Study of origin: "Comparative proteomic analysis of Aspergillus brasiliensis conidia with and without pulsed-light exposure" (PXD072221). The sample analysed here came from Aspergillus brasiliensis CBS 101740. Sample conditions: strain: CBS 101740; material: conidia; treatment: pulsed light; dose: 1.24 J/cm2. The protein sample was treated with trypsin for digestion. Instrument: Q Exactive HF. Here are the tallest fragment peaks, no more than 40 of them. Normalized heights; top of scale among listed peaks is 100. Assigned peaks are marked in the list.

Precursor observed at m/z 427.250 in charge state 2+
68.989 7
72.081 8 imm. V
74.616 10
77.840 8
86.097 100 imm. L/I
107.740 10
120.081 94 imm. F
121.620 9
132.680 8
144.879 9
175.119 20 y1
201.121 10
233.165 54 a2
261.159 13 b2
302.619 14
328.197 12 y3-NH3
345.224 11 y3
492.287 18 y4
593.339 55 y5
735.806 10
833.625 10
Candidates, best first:
1) LFTFAVR [near certain, 98%]
PTMs: none
Elemental formula: C42H64N10O9
Cleavages seen: 4 of 6
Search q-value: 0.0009
Organism: Aspergillus brasiliensis